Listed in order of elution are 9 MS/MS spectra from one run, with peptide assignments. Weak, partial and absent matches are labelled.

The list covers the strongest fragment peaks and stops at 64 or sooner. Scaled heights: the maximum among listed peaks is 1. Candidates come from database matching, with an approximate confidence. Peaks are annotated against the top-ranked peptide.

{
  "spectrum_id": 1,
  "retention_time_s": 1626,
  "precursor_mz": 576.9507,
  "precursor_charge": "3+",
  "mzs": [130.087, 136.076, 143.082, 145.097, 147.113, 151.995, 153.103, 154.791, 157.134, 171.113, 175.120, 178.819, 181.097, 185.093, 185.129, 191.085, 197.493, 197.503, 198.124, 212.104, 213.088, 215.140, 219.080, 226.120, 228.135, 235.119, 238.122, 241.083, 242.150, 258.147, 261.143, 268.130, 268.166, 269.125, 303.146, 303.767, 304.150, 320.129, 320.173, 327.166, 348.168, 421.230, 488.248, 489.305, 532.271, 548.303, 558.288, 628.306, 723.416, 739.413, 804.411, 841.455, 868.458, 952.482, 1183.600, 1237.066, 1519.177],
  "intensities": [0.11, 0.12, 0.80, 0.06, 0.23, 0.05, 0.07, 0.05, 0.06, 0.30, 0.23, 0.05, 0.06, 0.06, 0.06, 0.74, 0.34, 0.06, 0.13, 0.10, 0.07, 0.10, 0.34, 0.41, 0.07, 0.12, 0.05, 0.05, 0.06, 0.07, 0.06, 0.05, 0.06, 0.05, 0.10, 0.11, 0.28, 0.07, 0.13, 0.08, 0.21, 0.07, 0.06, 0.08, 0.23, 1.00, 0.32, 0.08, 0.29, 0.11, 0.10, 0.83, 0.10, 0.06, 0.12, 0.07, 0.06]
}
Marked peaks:
- y1, 147.113
- y4, 489.305
- y6, 723.416
- y10, 1183.600
- b2, 219.080
- b3, 320.129
- y1-NH3, 130.087
- y2-NH3, 258.147
- a2, 191.085
- internal TPQ, 327.166
Best candidate: SMTPQTEETPHTLQK selected as M+1
Reliability: very likely
Calculated mass: 1726.8196 Da | From protein: Palmdelphin (PALMD, A0A9L0R5U9)

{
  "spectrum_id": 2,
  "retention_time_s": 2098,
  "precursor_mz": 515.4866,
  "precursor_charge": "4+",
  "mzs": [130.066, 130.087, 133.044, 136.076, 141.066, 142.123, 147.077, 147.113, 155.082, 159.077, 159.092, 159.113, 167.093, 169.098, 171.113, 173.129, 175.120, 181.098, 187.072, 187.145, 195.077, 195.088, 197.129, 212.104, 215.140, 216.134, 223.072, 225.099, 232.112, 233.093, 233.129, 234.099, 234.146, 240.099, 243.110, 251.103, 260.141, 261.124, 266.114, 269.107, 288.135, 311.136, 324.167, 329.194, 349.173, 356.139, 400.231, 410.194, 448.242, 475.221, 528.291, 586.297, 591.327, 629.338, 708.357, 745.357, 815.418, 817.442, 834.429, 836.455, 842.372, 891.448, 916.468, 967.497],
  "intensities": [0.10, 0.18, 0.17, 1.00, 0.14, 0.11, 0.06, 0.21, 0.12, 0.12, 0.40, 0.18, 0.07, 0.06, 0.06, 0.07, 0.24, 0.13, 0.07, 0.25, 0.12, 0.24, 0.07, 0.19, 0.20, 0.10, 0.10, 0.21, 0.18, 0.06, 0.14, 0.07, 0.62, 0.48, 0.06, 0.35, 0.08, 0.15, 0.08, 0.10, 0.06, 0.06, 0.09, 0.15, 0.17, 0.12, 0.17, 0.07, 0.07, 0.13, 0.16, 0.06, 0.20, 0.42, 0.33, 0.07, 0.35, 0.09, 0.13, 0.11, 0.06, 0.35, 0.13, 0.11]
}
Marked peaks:
- y1, 147.113
- y2, 234.146
- y3, 349.173
- y4, 448.242
- y6, 708.357
- y7, 836.455
- y8, 967.497
- y1-NH3, 130.087
- y2-H2O, 216.134
- b2-H2O, 240.099
- b3-H2O, 311.136
- internal VSH, 324.167
- internal SHM, 356.139
- internal PYVD, 475.221
- C(cam) immonium, 133.044
- Y immonium, 136.076
Best candidate: EQADYC[Carbamidomethyl]VSHMKPYVDSK selected as M+2
Reliability: very likely
Calculated mass: 2055.9030 Da | From protein: Spectrin alpha chain, non-erythrocytic 1 (SPTAN1, A0A3Q2LB26)

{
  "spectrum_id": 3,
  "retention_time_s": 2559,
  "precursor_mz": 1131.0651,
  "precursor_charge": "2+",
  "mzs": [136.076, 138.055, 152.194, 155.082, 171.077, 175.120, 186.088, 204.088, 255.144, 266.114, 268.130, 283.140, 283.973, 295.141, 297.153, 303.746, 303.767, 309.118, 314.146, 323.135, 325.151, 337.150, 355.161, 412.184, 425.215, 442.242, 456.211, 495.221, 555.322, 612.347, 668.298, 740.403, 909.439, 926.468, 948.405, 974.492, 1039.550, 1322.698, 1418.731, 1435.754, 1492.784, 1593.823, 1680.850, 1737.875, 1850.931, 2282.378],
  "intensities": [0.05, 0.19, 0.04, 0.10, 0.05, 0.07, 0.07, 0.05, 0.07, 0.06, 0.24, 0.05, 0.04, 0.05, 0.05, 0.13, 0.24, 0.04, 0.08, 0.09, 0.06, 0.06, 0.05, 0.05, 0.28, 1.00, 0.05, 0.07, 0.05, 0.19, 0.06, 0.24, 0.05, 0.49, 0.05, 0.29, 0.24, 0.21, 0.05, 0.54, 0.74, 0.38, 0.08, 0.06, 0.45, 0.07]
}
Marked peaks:
- y1, 175.120
- y4, 442.242
- y5, 555.322
- y6, 612.347
- y7, 740.403
- y9, 926.468
- y10, 1039.550
- y13, 1322.698
- y14, 1435.754
- y15, 1492.784
- y16, 1593.823
- y17, 1680.850
- y18, 1737.875
- y19, 1850.931
- y20++, 974.492
- b4, 314.146
- b8, 668.298
- y2-NH3, 255.144
- y4-NH3, 425.215
- y9-NH3, 909.439
- y14-NH3, 1418.731
- internal GP, 155.082
- internal P[Oxidation]G, 171.077
- internal QG, 186.088
- internal GPP[Oxidation], 268.130
- internal QGP, 283.140
- internal GPP[Oxidation]G, 325.151
- internal PP[Oxidation]GS, 355.161
- internal PP[Oxidation]GST, 456.211
Best candidate: GAQGPP[Oxidation]GSTGP[Oxidation]P[Oxidation]GLIGEQGIP[Oxidation]GPR
Reliability: likely

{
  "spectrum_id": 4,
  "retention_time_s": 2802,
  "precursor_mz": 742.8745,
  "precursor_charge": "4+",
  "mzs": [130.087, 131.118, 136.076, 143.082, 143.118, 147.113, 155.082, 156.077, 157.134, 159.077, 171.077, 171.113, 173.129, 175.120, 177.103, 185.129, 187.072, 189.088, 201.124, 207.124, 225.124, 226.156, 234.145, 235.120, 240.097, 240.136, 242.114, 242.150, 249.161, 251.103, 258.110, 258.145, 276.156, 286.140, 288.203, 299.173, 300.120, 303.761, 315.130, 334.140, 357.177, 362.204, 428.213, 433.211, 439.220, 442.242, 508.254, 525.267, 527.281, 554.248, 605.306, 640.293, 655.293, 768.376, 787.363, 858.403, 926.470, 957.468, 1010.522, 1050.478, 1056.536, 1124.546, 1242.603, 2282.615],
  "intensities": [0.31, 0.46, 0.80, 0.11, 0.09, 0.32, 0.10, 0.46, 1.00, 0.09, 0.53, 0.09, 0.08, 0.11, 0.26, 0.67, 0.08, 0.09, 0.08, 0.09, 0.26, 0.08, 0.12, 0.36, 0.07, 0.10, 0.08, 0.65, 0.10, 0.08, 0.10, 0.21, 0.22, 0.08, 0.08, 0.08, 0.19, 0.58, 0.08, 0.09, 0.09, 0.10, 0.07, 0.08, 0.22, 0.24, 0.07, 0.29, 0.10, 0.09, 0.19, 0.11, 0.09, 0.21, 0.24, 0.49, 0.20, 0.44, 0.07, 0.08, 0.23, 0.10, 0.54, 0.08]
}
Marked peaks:
- y1, 147.113
- y2, 276.156
- y3, 439.220
- y4, 554.248
- y5, 655.293
- y6, 768.376
- y10, 1124.546
- b2, 185.129
- y1-NH3, 130.087
- y2-H2O, 258.145
- a2, 157.134
- internal AGL, 242.150
- internal DAGL, 357.177
- internal HLQE, 508.254
- internal PHLQE, 605.306
- Y immonium, 136.076
Best candidate: LATSEQPHLQEPTEGPKDAGLLTDYEK selected as M+1
Reliability: very likely
Calculated mass: 2966.4509 Da | From protein: A-kinase anchoring protein 12 (AKAP12, A0A3Q2H659)

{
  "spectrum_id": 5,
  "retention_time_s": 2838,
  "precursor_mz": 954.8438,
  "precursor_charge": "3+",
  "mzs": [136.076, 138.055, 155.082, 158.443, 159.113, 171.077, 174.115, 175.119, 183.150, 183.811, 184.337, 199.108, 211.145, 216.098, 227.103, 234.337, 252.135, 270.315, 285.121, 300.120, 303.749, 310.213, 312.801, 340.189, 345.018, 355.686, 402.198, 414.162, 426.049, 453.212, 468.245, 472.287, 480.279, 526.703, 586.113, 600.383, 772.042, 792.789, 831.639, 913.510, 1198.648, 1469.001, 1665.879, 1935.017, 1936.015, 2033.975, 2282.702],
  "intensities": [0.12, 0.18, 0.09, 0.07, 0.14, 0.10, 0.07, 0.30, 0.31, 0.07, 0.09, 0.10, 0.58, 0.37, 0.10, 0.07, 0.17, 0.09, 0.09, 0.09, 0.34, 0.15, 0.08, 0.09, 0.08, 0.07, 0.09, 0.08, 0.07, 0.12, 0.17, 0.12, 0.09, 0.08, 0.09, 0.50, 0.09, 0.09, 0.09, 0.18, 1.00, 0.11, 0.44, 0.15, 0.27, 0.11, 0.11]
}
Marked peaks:
- y1, 175.119
- y4, 472.287
- y5, 600.383
- y8, 913.510
- y11, 1198.648
- y15, 1665.879
- y18, 1935.017
- b4, 402.198
- a2, 159.113
- internal PIV, 310.213
- internal EPI, 340.189
- internal PELQ, 468.245
- y18 iso1, 1936.015
Best candidate: SVNTSEPIVPTAPELQPSTPTDKPVTR selected as M+1
Reliability: very likely
Calculated mass: 2860.4818 Da | From protein: Mediator of DNA damage checkpoint protein 1 (MDC1, A0A9L0SYF0)

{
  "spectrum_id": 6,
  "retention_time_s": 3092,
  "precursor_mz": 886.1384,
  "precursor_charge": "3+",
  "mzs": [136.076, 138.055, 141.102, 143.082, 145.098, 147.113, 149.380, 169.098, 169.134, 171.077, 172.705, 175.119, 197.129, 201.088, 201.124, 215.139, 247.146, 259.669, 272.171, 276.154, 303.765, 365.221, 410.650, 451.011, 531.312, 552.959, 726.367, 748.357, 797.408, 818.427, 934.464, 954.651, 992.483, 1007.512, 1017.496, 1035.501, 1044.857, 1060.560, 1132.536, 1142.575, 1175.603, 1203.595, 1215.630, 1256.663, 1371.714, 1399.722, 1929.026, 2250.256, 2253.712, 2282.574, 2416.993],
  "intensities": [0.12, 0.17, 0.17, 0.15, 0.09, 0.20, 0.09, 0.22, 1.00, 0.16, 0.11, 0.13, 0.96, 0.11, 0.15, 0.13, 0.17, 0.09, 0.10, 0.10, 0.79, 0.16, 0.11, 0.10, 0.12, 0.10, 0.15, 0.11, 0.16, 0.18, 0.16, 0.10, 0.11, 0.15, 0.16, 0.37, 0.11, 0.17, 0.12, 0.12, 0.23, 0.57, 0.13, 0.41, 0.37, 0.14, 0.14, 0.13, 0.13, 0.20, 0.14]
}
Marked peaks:
- y1, 147.113
- y5, 531.312
- y8, 818.427
- y10, 1060.560
- y12, 1256.663
- b7, 748.357
- b9, 934.464
- b10, 1035.501
- b12, 1203.595
- b14, 1399.722
- y2-NH3, 201.124
- y11-NH3, 1142.575
- b10-H2O, 1017.496
- a10, 1007.512
- a12, 1175.603
- a14, 1371.714
- internal PAPV, 365.221
Best candidate: RSSTSQTVSTPAPVPVIESAEAIEAK selected as M+1
Reliability: very likely
Calculated mass: 2654.3763 Da

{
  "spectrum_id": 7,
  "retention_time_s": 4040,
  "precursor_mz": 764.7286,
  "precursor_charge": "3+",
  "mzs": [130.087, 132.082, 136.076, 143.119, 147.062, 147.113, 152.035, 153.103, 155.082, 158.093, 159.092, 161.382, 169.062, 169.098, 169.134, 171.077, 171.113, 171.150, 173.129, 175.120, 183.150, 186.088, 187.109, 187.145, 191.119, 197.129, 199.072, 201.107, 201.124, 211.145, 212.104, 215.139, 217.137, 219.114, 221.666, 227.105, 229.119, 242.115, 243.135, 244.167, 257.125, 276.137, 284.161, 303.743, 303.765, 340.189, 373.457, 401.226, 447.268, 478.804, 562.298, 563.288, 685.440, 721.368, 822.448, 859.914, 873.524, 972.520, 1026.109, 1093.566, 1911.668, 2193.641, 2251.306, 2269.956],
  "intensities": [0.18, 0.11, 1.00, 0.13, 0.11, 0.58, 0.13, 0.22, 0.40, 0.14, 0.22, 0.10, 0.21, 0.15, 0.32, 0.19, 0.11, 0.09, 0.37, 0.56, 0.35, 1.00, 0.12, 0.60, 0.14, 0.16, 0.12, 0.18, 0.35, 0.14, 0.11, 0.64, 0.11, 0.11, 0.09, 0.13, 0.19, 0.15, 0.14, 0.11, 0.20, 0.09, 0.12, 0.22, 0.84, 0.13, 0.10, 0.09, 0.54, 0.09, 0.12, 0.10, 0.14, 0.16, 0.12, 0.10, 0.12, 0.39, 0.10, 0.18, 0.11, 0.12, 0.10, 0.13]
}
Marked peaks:
- y1, 147.113
- y4, 447.268
- y5, 562.298
- y7, 822.448
- y10, 1093.566
- b2, 186.088
- b3, 257.125
- y1-NH3, 130.087
- b2-NH3, 169.062
- a2, 158.093
- internal PLE, 340.189
Best candidate: GQAPLESSLDSLGDVFLDSGRK selected as M+1
Reliability: very likely
Calculated mass: 2290.1441 Da | From protein: Nuclear mitotic apparatus protein 1 (NUMA1, A0A9L0S6T0)

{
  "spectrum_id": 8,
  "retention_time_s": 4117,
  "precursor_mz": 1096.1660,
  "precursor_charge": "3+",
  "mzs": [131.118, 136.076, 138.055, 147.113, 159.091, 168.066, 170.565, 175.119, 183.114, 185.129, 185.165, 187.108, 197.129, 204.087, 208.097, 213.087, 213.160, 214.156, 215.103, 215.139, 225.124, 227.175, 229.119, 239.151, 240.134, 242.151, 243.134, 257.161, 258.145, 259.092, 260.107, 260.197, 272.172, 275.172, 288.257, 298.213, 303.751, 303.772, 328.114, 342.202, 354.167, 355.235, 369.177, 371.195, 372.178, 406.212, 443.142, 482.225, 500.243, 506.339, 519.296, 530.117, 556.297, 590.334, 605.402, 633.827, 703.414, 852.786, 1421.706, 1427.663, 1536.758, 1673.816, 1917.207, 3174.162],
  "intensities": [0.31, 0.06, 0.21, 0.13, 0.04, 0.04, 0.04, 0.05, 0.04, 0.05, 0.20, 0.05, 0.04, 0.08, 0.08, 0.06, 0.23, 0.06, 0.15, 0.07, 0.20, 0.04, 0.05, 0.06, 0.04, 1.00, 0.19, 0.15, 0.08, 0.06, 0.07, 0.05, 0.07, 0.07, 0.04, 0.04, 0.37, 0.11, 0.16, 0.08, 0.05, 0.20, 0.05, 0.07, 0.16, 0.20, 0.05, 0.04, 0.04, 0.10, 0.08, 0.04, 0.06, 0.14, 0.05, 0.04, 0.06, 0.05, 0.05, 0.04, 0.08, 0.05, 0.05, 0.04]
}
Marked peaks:
- y1, 147.113
- y2, 275.172
- y3, 406.212
- y4, 519.296
- y5, 590.334
- y6, 703.414
- b2, 242.151
- b3, 355.235
- y2-H2O, 257.161
- y2-NH3, 258.145
- b2-NH3, 225.124
- a2, 214.156
- internal LAL, 298.213
- internal PDD, 328.114
- internal LEE-H2O, 354.167
- internal QLE, 371.195
- internal LEE, 372.178
- internal DDPD, 443.142
- Y immonium, 136.076
Best candidate: IQLEEPDDPDDDYGGRESGC[Carbamidomethyl]SFVLALMQK selected as M+2
Reliability: very likely
Calculated mass: 3283.4649 Da | From protein: Calpain-1 catalytic subunit (CAPN1, A0A9L0T9Z7)

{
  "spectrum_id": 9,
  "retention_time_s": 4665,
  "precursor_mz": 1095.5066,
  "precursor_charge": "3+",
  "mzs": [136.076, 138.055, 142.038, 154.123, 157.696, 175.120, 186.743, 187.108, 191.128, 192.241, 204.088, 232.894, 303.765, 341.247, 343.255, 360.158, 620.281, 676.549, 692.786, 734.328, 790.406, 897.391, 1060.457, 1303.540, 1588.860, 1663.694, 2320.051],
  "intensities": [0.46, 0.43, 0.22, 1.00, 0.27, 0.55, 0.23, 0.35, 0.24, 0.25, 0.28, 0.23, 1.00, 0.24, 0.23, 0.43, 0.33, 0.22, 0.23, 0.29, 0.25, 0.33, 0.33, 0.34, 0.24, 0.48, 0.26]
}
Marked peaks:
- y1, 175.120
- y5, 620.281
- y6, 734.328
- y7, 897.391
- y8, 1060.457
- y10, 1303.540
- b8, 790.406
- internal PFD, 360.158
- Y immonium, 136.076
Best candidate: TAGYGINILGM[Oxidation]DPLSTPFDNEYYNGLC[Carbamidomethyl]DR selected as M+2
Reliability: toss-up
Other possibilities: TAGYGINILGMDPLSTP[Oxidation]FDNEYYNGLC[Carbamidomethyl]DR selected as M+2 (long shot); TAGYGINILGMDP[Oxidation]LSTPFDNEYYNGLC[Carbamidomethyl]DR selected as M+2 (long shot)
From protein: Complement component C9 (C9, P48770)

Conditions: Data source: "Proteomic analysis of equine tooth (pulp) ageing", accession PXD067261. The sample was taken from Equus caballus. Label-free proteomics of horse cheek tooth dental pulp to characterise protein changes with ageing and dental disease. Teeth came from mature adult, old healthy and diseased (apical infection) horses, with old healthy teeth as age-matched controls for disease. Sample conditions: material: dental pulp of cheek tooth; extract: guanidine hydrochloride extract. Peptides were produced with trypsin as the protease. Recorded on Q Exactive HF.